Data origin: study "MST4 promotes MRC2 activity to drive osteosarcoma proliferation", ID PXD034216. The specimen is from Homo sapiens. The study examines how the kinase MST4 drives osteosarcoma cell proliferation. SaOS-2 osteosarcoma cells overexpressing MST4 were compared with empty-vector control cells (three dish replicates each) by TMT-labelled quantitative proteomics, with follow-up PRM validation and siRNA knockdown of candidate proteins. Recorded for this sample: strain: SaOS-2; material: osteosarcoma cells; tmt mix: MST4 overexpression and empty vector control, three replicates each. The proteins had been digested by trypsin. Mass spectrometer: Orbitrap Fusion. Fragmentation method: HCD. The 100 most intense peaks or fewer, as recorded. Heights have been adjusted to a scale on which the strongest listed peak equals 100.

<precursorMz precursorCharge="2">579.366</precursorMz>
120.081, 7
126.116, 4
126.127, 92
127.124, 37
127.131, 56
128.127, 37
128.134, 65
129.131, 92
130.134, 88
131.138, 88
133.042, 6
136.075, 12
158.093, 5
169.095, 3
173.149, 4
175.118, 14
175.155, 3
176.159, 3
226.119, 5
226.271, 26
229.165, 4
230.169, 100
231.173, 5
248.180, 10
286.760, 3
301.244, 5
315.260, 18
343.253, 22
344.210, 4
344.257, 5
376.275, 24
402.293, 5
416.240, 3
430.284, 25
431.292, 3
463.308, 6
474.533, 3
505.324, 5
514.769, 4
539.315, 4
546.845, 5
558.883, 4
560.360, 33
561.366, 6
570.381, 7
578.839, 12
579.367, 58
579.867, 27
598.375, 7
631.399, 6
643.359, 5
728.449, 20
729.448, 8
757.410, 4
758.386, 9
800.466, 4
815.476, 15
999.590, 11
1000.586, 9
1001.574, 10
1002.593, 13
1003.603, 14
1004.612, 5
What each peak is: 376.275 y1, 463.308 y2, 560.360 y3, 631.399 y4, 728.449 y5, 815.476 y6, 343.253 b1, 430.284 b2, 598.375 b4, 315.260 a1, 402.293 a2, 570.381 a4, 579.367 prec++, 230.169 whole tag, 126.116 reporter, 126.127 reporter, 127.124 reporter, 127.131 reporter, 128.127 reporter, 128.134 reporter, 129.131 reporter, 130.134 reporter, 131.138 reporter, 231.173 whole tag iso1, 344.257 b1 iso1, 431.292 b2 iso1, 561.366 y3 iso1, 579.867 prec++ iso1, 729.448 y5 iso1
Top candidate: [+229.1629]-LSPAPSK[+229.1629], 0.99
Elemental formula: C47[13C]8H94N10[15N]2O14
Theoretical neutral mass: 1156.7222 Da
Backbone bonds with an ion: 6 of 6
Protein: Nuclear factor NF-kappa-B p105 subunit (NFKB1, P19838)
Neutral mass: 1156.717 Da
Stretches of unproven order: none